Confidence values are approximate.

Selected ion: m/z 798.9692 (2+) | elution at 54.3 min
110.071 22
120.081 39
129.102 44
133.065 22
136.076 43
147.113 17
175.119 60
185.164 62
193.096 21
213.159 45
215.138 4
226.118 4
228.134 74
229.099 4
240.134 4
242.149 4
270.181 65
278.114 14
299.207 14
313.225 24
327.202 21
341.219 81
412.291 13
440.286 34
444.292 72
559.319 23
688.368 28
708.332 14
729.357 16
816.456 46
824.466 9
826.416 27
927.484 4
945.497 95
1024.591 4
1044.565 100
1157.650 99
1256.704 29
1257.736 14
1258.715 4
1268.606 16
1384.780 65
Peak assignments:
m/z 175.12: y1 +R
m/z 444.29: y4 +AVV
m/z 559.32: y5 +D
m/z 688.37: y6 +E
m/z 816.46: y7 +K
m/z 945.50: y8 +E
m/z 1044.57: y9 +V
m/z 1157.65: y10 +L
m/z 1384.78: y13 +GAV
m/z 213.16: b2 +IV
m/z 270.18: b3 +G
m/z 341.22: b4 +A
m/z 440.29: b5 +V
m/z 927.48: y8-H2O
m/z 185.16: a2
m/z 313.23: a4
m/z 412.29: a5
m/z 228.13: int. VGA
m/z 327.20: int. VGAV
Suggested sequence: IVGAVLVEKEDAVVR (0.99)
Mods: none | Molecular formula: C71H125N19O22 | Mass error: -0.5 ppm | Intensity explained: 72% | Bond coverage: 11 of 14 | Precursor neutral mass: 1595.924 Da | Residues the ladder does not order: I1-V2, A12-V14

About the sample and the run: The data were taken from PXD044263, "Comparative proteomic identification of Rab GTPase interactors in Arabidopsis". Sampled organism(s): Arabidopsis thaliana. Experimental condition: strain: Col-0; material: roots; treatment: naphthyl acetic acid; dose: 5 µM; time: 3 days after treatment (17 days growth); medium: 0.3x Murashige and Skoog, 1% sucrose, liquid; extract: anti-GFP co-immunoprecipitation of crosslinked microsomes. The digesting enzyme was trypsin. Data were collected on Q Exactive.